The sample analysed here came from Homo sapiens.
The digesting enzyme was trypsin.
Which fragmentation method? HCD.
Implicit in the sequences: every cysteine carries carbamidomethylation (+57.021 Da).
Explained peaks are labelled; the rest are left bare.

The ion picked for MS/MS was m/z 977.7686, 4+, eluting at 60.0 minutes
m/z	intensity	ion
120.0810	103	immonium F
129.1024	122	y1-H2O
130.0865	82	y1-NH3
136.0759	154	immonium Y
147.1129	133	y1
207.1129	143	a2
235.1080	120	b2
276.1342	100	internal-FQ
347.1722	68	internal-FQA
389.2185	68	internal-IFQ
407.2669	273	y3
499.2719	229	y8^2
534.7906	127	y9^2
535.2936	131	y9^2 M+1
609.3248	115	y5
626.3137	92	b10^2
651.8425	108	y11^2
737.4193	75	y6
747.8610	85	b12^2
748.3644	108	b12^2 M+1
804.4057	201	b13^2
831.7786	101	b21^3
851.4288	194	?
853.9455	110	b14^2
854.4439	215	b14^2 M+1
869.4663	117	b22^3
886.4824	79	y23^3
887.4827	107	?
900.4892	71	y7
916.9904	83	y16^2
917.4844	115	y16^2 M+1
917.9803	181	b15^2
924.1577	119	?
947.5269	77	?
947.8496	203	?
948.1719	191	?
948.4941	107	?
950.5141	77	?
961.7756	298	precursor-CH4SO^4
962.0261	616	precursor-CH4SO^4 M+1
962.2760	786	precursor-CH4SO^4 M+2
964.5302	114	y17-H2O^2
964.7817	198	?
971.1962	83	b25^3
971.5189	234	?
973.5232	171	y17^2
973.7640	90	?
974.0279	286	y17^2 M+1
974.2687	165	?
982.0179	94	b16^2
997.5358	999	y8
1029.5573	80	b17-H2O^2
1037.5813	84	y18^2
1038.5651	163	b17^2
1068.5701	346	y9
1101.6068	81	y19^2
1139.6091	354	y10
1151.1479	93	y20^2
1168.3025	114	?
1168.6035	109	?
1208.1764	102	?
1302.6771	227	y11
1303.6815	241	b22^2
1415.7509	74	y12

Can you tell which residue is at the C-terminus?
K, lysine.

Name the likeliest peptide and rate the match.
AYEM(+15.99)ALKKYHGWIVQKIFQAALYAAPYKSDFLK (confidence 99%)

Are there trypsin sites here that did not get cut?
It contains 4, located after K7, K8, K16 and K28.

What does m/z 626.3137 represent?
m/z 626.3137 is b10^2: the first 10 residues (AYEMALKKYH), charge 2+.

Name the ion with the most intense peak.
The peak at m/z 997.5358 belongs to y8, i.e. the last 8 residues (PYKSDFLK), charge 1+.